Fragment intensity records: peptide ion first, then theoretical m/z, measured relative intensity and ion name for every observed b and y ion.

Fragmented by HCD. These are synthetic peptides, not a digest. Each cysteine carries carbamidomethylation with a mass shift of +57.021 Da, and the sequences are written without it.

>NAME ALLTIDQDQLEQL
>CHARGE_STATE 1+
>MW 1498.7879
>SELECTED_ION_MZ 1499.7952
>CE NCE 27
Peak|m/e|height [%]|ion
1|185.128|3|b2
2|260.160|6|y2
3|298.213|11|b3
4|389.203|4|y3
5|399.260|32|b4
6|502.287|4|y4
7|512.344|22|b5
8|627.371|24|b6
9|630.346|17|y5
10|745.373|7|y6
11|755.430|25|b7
12|870.457|56|b8
13|873.431|16|y7
14|988.458|14|y8
15|998.515|89|b9
16|1101.542|6|y9
17|1111.599|100|b10
18|1202.590|8|y10
19|1240.642|72|b11
20|1315.674|8|y11
21|1368.701|45|b12
END

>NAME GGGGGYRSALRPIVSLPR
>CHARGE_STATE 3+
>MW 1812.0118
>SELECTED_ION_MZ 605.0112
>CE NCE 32
Peak|m/e|height [%]|ion
1|115.050|7|b2
2|172.072|4|b3
3|175.119|27|y1
4|229.093|5|b4
5|272.172|10|y2
6|286.115|3|b5
7|382.178|14|b9^2+
8|385.256|4|y3
9|391.250|9|y7^2+
10|449.178|3|b6
11|469.301|4|y8^2+
12|472.288|17|y4
13|516.770|100|b11^2+
14|525.843|3|y9^2+
15|571.356|24|y5
16|671.373|4|b14^2+
17|684.440|5|y6
18|714.889|17|b15^2+
19|771.431|52|b16^2+
20|781.493|89|y7
21|819.957|11|b17^2+
22|876.432|15|b10
END

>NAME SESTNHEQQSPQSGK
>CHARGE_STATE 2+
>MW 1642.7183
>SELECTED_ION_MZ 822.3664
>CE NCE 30
Peak|m/e|height [%]|ion
1|204.134|19|y2
2|217.082|11|b2
3|291.166|57|y3
4|516.278|97|y5
5|563.268|17|y10^2+
6|603.310|45|y6
7|620.289|18|y11^2+
8|656.263|13|b6
9|670.813|21|y12^2+
10|714.329|100|y13^2+
11|785.306|40|b7
12|859.427|17|y8
13|988.469|49|y9
14|1041.423|40|b9
15|1125.528|44|y10
16|1128.455|77|b10
17|1239.571|13|y11
18|1353.567|16|b12
19|1440.599|13|b13
END

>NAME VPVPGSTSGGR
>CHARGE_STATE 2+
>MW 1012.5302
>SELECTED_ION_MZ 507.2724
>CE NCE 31
Peak|m/e|height [%]|ion
1|175.119|1|y1
2|197.128|39|b2
3|289.162|1|y3
4|296.197|12|b3
5|359.678|42|y8^2+
6|376.194|1|y4
7|393.250|1|b4
8|409.212|4|y9^2+
9|457.738|5|y10^2+
10|477.242|1|y5
11|564.274|2|y6
12|621.295|7|y7
13|718.348|100|y8
14|817.416|12|y9
15|914.469|3|y10
END